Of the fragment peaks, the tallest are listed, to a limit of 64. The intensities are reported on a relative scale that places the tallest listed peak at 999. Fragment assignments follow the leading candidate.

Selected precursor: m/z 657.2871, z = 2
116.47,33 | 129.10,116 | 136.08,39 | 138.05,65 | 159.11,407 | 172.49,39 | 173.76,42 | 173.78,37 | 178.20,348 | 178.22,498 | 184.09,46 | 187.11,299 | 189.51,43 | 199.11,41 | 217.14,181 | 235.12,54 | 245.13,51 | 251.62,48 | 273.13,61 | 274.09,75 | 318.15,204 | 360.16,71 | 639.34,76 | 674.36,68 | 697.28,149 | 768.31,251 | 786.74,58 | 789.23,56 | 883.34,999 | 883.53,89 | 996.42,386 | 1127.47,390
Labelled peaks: 697.28 y5, 768.31 y6 +A, 883.34 y7 +D, 996.42 y8 +I, 1127.47 y9 +M, 187.11 b2 +SV, 318.15 b3 +M, 159.11 a2, 217.14 MI-CO internal, 245.13 MI internal
Best hit: SVMIDAC[+57.0215]TTC[+57.0215]R
Confidence: 99%
Alternative assignments: none close
PTMs: carbamidomethylation on C7 and carbamidomethylation on C10
Calculated monoisotopic mass: 1312.5574 Da
Mass error: +1.7 ppm
Intensity explained: 62%
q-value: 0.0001
Protein match: von Willebrand factor (VWF, A0A1D5R0L5)
Residues: 2720-2730
Organism: Macaca mulatta
Stretches of unproven order: S1-V2, C7-R11

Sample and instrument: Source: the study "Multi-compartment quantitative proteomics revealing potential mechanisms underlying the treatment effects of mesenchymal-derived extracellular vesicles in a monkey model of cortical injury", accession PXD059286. The sample was taken from Macaca mulatta. Conditions of this sample: material: depleted plasma; health: cortical injury of primary motor cortex; time: 14 days after injury (before second infusion). The digestion used trypsin. Which instrument and fragmentation? Orbitrap Fusion Lumos and HCD.